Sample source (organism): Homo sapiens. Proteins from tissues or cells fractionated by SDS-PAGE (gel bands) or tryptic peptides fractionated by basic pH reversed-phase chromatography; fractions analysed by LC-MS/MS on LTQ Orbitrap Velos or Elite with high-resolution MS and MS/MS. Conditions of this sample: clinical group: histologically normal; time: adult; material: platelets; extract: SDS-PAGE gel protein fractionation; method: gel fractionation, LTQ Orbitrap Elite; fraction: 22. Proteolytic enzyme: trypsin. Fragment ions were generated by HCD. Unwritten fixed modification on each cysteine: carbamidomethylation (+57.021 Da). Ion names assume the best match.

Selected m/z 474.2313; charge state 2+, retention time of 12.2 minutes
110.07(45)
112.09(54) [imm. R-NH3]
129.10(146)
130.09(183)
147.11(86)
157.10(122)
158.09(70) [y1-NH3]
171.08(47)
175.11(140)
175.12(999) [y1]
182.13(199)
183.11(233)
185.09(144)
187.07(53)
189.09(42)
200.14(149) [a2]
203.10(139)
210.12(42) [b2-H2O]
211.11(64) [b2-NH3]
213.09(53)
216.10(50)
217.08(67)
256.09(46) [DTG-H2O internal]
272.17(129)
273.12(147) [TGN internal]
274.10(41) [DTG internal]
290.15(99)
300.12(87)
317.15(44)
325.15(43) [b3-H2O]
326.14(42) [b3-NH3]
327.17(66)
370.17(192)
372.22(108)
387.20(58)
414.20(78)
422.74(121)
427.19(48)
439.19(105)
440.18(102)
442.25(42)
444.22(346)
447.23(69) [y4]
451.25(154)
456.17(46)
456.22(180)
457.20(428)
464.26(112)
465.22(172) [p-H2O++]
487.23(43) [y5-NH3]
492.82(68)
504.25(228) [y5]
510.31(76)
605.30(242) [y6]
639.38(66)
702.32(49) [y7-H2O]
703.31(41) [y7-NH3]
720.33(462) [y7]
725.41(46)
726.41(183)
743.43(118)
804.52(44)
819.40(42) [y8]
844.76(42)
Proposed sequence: QVDTGNTGR (prob. 99%)
Modified residues: none; Molecular formula: C36H62N14O16; Monoisotopic mass: 946.4468 Da; Precursor error: +1.3 ppm; Bond coverage: 6 of 8; Source protein: Epidermal growth factor receptor substrate 15 (EPS15, P42566); Position in protein: 25-33; Precursor neutral mass: 946.448 Da; Stretches of unproven order: N6-G8